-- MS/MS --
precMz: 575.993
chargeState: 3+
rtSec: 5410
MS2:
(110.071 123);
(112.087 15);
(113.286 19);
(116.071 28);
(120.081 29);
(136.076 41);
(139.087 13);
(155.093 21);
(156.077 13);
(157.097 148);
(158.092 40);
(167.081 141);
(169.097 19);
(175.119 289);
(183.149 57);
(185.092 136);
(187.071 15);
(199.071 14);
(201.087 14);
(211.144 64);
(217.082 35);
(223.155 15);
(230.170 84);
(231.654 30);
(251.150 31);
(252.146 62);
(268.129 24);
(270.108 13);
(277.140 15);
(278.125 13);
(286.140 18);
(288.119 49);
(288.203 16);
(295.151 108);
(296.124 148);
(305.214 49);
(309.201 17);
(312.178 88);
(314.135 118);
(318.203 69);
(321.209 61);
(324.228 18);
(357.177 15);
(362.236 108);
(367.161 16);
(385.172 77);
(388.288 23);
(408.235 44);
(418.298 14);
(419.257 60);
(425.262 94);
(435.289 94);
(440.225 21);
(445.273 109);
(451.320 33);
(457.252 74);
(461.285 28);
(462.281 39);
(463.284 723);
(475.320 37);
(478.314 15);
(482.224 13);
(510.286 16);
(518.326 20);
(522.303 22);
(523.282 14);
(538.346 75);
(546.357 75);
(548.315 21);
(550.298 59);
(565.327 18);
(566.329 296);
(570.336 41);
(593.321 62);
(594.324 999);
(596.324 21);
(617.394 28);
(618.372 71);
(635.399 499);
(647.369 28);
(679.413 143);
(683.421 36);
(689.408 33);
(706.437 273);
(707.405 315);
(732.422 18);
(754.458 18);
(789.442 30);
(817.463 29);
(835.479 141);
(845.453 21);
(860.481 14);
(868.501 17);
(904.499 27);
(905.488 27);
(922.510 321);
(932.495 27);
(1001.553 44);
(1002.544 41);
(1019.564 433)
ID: [+304.2071]-GTMIPSEAPLLHR (confidence 0.99)
Mods: a TMTpro tag on the N-terminus
Formula: C70[13C]7H129N19[15N]2O21S
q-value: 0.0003
Protein match: Large ribosomal subunit protein uL24m (MRPL24, Q96A35)
Taxon: Homo sapiens
Residues whose order the peaks leave open: none
Fragment ions: b3 at 594.32, b2 at 463.28, y5 at 635.40, y9 at 1019.56, y8 at 922.51, b4 at 707.41, a3 at 566.33, y1 at 175.12, y6 at 706.44, internal PS-CO at 157.10, internal PSE-H2O at 296.12, a4 at 679.41, internal PS-H2O at 167.08, y7 at 835.48, internal PS at 185.09, imm. H at 110.07, internal PSE at 314.14, b2-H2O at 445.27, y2-NH3 at 295.15, b1 at 362.24, a2 at 435.29, y3 at 425.26, y2 at 312.18, internal PSEA at 385.17, y4 at 538.35, y5-NH3 at 618.37, y5^2+ at 318.20, internal IP at 211.14, internal IP-CO at 183.15, intact tag at 305.21, internal SEA at 288.12, y3-NH3 at 408.24, y9-H2O at 1001.55, y1-NH3 at 158.09, internal SE at 217.08, internal LH at 251.15, y7-H2O at 817.46, internal PLLH at 461.29, y8-H2O at 904.50, y8-NH3 at 905.49, internal AP at 169.10, internal PLL at 324.23, y9^2+ at 510.29, imm. R-NH3 at 112.09, internal LH-CO at 223.16, internal EA at 201.09, internal SE-H2O at 199.07, internal PSEAP at 482.22, internal SEA-H2O at 270.11

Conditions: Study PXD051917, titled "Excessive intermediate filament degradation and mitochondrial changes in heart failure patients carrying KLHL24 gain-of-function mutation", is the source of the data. The sample material stems from Homo sapiens. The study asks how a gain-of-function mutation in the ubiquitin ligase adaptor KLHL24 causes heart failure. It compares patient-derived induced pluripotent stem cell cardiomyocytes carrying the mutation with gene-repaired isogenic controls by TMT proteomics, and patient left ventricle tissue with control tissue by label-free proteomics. Proteins were digested with trypsin. Spectra were acquired by HCD fragmentation; the instrument was Orbitrap Exploris 480.